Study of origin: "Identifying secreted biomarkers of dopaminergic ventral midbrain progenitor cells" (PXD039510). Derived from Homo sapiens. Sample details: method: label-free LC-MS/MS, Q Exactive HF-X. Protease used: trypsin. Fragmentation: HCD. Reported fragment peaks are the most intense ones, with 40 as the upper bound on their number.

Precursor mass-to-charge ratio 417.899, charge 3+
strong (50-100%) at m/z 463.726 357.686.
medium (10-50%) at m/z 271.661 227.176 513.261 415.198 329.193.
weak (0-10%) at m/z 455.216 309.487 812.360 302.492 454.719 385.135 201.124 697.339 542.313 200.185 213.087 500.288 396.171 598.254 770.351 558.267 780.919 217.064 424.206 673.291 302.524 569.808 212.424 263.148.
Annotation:
329.193	y(3)
542.313	y(5)
271.661	y(5)^2
357.686	y(7)^2
415.198	y(8)^2
463.726	y(9)^2
309.487	y(9)^3
513.261	y(10)^2
227.176	b(2)
263.148	y(5)-17^2
697.339	y(7)-17
812.360	y(8)-17
454.719	y(9)-18^2
455.216	y(9)-17^2
213.087	PD internal
385.135	PDGD internal
598.254	PDGDGR internal
Likeliest peptide: LLVPDGDGRPGR
Chance of being right: 99%
Molecular formula: C53H90N18O17; Theoretical neutral mass: 1250.6731 Da; Explained intensity: 88%; Backbone bonds with an ion: 6 of 11; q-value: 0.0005; Organism: Homo sapiens; Precursor neutral mass: 1250.675 Da